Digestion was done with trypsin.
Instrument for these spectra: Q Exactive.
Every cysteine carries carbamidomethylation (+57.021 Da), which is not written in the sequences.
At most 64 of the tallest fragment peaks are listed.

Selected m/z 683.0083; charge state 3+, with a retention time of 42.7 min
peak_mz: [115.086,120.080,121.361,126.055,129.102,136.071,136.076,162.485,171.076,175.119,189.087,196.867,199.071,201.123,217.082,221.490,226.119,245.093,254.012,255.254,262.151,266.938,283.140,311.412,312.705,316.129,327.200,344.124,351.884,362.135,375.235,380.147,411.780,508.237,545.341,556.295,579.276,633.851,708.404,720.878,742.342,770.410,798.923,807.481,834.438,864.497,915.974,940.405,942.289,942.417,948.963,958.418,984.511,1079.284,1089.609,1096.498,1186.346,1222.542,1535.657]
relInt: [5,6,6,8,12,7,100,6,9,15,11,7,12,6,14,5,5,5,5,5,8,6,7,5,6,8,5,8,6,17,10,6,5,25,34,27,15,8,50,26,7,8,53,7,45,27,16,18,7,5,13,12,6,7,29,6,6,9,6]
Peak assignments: 175.119 is y1, 262.151 is y2, 375.235 is y3, 545.341 is y5, 708.404 is y6, 807.481 is y7, 864.497 is y8, 1089.609 is y10, 720.878 is y13^2+, 770.410 is y14^2+, 798.923 is y15^2+, 834.438 is y16^2+, 915.974 is y17^2+, 217.082 is b2, 380.147 is b3, 958.418 is b9, 199.071 is b2-H2O, 362.135 is b3-H2O, 940.405 is b9-H2O, 1222.542 is b12-H2O, 189.087 is a2, 201.123 is internal VT, 226.119 is internal PQ, 283.140 is internal PQG, 136.076 is Y immonium
Candidates:
1) ESYAGVTLDPQGVYGIISR plus a sodium ion in place of a proton (+21.982 Da), site not determined | strong